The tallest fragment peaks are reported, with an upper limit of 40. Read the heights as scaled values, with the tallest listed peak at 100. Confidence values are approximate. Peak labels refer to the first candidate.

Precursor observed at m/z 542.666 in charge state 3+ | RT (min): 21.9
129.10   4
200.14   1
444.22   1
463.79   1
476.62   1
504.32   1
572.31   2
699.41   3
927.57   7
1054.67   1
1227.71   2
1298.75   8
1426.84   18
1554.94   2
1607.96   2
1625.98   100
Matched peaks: 444.22 [y4+], 572.31 [y5+ +K], 927.57 [y8+ +VKK], 1227.71 [y11+ +KGD], 1298.75 [y12+ +A], 1426.84 [y13+ +K], 1554.94 [y14+ +K], 200.14 [b2+ +AK], 699.41 [b7+], 463.79 [b9++ +VK], 1054.67 [b10+ +K], 1625.98 [precursor+]
Leading candidate: AKKAKGDVKKKGRPD, 99%
Formula: C70H128N24O20
Explained intensity: 95%
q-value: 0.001
Source protein: RRP12-like protein (RRP12, Q5JTH9)
Stretches of unproven order: K5-D7, V8-K9, G12-D15

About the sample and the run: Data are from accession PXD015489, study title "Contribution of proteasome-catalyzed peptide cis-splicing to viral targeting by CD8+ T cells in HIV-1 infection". The analysed material came from Homo sapiens. Experimental condition: strain: C8166; material: T cell line cells; treatment: uninfected; extract: HLA class I-bound peptides (W6/32 immunoprecipitation). The workflow contained no protease digestion step. The instrument used was Orbitrap Fusion Lumos.